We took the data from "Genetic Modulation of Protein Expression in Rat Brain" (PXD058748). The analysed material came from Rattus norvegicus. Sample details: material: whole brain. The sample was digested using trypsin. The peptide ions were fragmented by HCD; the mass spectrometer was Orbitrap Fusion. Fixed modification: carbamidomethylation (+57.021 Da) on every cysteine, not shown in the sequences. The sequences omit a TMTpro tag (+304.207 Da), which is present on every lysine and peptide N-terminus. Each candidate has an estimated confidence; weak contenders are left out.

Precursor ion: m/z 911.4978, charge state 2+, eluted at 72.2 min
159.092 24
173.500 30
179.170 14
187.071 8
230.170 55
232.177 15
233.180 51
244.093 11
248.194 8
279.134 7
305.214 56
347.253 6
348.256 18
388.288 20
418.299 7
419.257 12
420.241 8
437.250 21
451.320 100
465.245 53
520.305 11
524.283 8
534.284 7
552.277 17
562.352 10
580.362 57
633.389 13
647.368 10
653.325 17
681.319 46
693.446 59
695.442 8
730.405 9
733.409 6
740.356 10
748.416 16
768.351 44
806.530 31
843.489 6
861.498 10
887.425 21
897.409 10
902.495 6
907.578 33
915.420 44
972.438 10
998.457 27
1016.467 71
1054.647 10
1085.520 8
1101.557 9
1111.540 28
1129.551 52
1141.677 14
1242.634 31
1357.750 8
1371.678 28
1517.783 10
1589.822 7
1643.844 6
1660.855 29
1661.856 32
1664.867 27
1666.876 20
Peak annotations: 451.320 y1+; 580.362 y2+; 693.446 y3+; 806.530 y4+; 907.578 y5+; 1054.647 y6+; 1141.677 y7+; 1357.750 y9+; 465.245 b1+; 552.277 b2+; 681.319 b3+; 768.351 b4+; 915.420 b5+; 1016.467 b6+; 1129.551 b7+; 1242.634 b8+; 1371.678 b9+; 562.352 y2-H2O+; 897.409 b5-H2O+; 998.457 b6-H2O+; 1111.540 b7-H2O+; 437.250 a1+; 524.283 a2+; 653.325 a3+; 740.356 a4+; 887.425 a5+; 1101.557 a7+; 902.495 parent-H2O++; 305.214 intact tag
Rank 1: CSESFTLLEK, probability 99%
Mods: only the fixed ones; Molecular formula: C68[13C]14H134N14[15N]4O25S; Explained intensity: 63%; Cleavages seen: 9 of 9; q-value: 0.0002; Precursor neutral mass: 1820.981 Da; Residues the ladder does not order: none